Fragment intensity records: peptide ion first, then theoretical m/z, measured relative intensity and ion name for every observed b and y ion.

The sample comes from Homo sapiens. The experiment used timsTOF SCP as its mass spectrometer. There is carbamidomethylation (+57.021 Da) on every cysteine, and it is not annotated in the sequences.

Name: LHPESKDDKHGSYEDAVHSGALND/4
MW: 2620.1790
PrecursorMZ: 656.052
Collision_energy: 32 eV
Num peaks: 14
248.088 42 y2+
251.150 73 b2+
357.164 38 y7++
361.172 54 y3+
442.217 52 y9++
594.294 100 b10++
622.805 45 b11++
692.373 61 b6+
807.400 39 b7+
812.374 35 b14++
812.390 58 y8+
905.406 51 b16++
922.427 82 b8+
1187.557 28 b22++

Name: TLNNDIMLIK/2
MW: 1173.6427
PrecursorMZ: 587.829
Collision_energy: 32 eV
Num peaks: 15
215.139 23 b2+
260.197 16 y2+
329.182 15 b3+
373.281 44 y3+
443.225 14 b4+
504.321 48 y4+
558.252 12 b5+
617.405 16 y5+
671.336 23 b6+
732.432 16 y6+
802.376 21 b7+
846.475 14 y7+
915.460 9 b8+
960.518 100 y8+
1073.602 2 y9+

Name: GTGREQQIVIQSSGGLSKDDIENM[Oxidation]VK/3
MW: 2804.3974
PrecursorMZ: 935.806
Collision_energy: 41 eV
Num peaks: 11
393.217 58 y3+
501.242 73 b5+
507.260 56 y4+
597.787 74 y10++
605.831 89 b11++
798.383 100 y15++
862.412 86 y16++
864.413 46 y7+
969.511 61 b9+
979.440 41 y8+
1107.535 32 y9+

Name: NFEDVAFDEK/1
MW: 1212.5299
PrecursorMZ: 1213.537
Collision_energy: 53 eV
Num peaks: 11
391.182 95 y3+
506.188 26 b4+
538.251 84 y4+
609.288 83 y5+
676.294 84 b6+
708.356 100 y6+
823.362 50 b7+
823.383 78 y7+
938.389 11 b8+
952.426 51 y8+
1067.432 100 b9+

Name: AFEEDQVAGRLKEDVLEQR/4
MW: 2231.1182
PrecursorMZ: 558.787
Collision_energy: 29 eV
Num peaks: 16
219.113 55 b2+
303.178 38 y2+
432.220 44 y3+
545.304 61 y4+
643.365 61 y10++
644.373 25 y5+
671.875 49 y11++
707.394 63 y12++
720.284 38 b6+
756.928 100 y13++
759.400 26 y6+
820.958 52 y14++
878.471 46 y15++
888.442 51 y7+
942.992 47 y16++
947.411 37 b9+